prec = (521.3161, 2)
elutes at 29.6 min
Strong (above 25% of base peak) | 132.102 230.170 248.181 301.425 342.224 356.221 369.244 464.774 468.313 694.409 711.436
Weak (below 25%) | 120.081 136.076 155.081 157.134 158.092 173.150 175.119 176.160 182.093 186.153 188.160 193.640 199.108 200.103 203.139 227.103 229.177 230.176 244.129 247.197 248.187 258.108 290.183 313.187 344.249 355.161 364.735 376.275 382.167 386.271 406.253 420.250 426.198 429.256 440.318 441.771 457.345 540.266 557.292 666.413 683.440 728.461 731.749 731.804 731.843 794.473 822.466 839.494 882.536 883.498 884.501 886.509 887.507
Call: (+229.16)-RVPEQAL [good]
Elemental formula: C43[13C]4H81N12[15N]O13
Calculated mass: 1040.6181 Da
Error: -0.5 ppm
Share of listed intensity explained: 44%
Order taken from the database: P3-E4
Fragment ions: 132.102 y1 | 203.139 y2 | 230.170 tag ion | 313.187 y3-H2O | 355.161 internal PEQ | 356.221 b4^2 | 386.271 b1 | 420.250 b5^2 | 426.198 internal PEQA | 457.345 a2 | 468.313 b2-NH3 | 540.266 y5-NH3 | 557.292 y5 | 683.440 a4 | 694.409 b4-NH3 | 711.436 b4 | 822.466 b5-NH3 | 839.494 b5

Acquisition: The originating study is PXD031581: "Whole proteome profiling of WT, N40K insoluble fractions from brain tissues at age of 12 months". This sample is of Mus musculus origin. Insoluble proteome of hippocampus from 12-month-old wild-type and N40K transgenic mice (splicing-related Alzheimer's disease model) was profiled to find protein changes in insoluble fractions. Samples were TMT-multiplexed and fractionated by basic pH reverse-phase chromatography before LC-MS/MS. The sample: run type: fraction series; material: hippocampus; time: 12 months of age; extract: RIPA-insoluble fraction (8 M urea, 2% SDS); tmt mix: wild type and N40K transgenic; fraction: 30. Protein cleavage by trypsin. The instrument in this experiment was Q Exactive HF; ions were fragmented by HCD.